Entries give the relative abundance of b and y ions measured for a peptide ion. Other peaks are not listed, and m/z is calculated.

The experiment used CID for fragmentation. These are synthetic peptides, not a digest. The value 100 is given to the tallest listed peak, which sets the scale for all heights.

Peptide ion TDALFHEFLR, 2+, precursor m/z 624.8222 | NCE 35
217.082 14 b2
288.119 32 b3
351.190 5 y5^2+
401.203 11 b4
407.690 2 b7^2+
424.724 14 y6^2+
435.271 19 y3
481.266 14 y7^2+
516.785 100 y8^2+
548.271 7 b5
564.314 29 y4
574.298 8 y9^2+
685.330 11 b6
701.373 72 y5
814.373 9 b7
848.441 72 y6
961.525 16 y7
1032.562 6 y8
1074.526 6 b9

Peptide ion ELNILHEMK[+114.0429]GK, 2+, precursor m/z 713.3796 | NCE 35
204.134 1 y2
243.134 8 b2
353.681 2 y5^2+
357.177 20 b3
360.706 2 b6^2+
422.211 6 y6^2+
425.227 9 b7^2+
446.272 15 y3
470.261 22 b4
478.753 7 y7^2+
490.747 2 b8^2+
535.295 8 y8^2+
577.313 23 y4
583.345 24 b5
592.316 50 y9^2+
611.816 7 b9^2+
640.327 9 b10^2+
648.858 35 y10^2+
706.355 26 y5
720.404 6 b6
843.414 100 y6
849.446 13 b7
956.498 72 y7
980.487 9 b8
1069.582 13 y8
1183.625 7 y9
1222.625 17 b9
1279.646 15 b10
1296.709 2 y10

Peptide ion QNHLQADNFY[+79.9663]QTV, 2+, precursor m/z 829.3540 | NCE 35
347.193 9 y3
380.168 18 b3
404.191 2 b7^2+
461.212 3 b8^2+
493.252 18 b4
534.747 3 b9^2+
590.222 13 y4
621.310 33 b5
656.261 28 b10^2+
692.347 19 b6
708.303 5 y11^2+
720.291 88 b11^2+
737.291 29 y5
765.325 43 y12^2+
770.814 100 b12^2+
807.374 42 b7
851.333 15 y6
921.417 13 b8
966.360 19 y7
1037.398 18 y8
1068.486 37 b9
1165.456 8 y9
1278.540 2 y10
1311.515 7 b10
1415.599 2 y11
1439.574 2 b11

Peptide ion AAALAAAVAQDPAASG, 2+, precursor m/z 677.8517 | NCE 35
234.108 2 y3
327.203 5 b4
398.240 4 b5
402.198 7 y5
469.277 12 b6
517.225 21 y6
540.314 25 b7
639.382 100 b8
645.284 24 y7
710.420 23 b9
716.321 90 y8
815.389 16 y9
838.478 25 b10
886.427 7 y10
953.505 7 b11
957.464 5 y11
1028.501 2 y12
1121.595 5 b13
1192.632 10 b14

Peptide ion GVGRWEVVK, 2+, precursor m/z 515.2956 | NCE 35
147.113 6 y1
157.097 1 b2
246.181 20 y2
343.174 1 b6^2+
345.250 20 y3
370.220 11 b4
392.709 9 b7^2+
437.251 4 y7^2+
442.243 7 b8^2+
474.292 3 y4
486.785 10 y8^2+
556.299 3 b5
660.372 6 y5
685.342 41 b6
784.410 81 b7
873.494 6 y7
883.478 100 b8

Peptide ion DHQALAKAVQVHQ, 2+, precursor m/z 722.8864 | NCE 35
253.093 9 b2
284.135 10 y2
381.152 8 b3
383.204 4 y3
452.189 11 b4
511.262 7 y4
565.273 15 b5
581.322 2 b11^2+
596.844 12 y11^2+
610.331 10 y5
636.310 30 b6
649.852 41 b12^2+
665.373 100 y12^2+
681.368 19 y6
764.405 4 b7
809.463 16 y7
835.442 5 b8
880.500 20 y8
934.510 16 b9
993.584 13 y9
1062.569 8 b10
1064.621 16 y10
1161.637 25 b11
1192.680 6 y11
1298.696 4 b12

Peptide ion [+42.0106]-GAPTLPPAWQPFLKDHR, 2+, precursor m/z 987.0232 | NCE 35
312.178 30 y2
369.177 5 b4
427.205 4 y3
482.261 3 b5
555.300 3 y4
649.344 2 y10^2+
668.384 3 y5
697.870 4 y11^2+
746.396 100 y12^2+
802.938 5 y13^2+
815.452 2 y6
831.438 2 b15^2+
853.462 1 y14^2+
899.967 2 b16^2+
901.989 25 y15^2+
912.505 34 y7
933.483 4 b9
937.507 10 y16^2+
1040.564 9 y8
1226.643 7 y9
1297.680 4 y10
1394.733 15 y11
1491.786 97 y12
1604.870 1 y13
1661.869 38 b15
1798.927 4 b16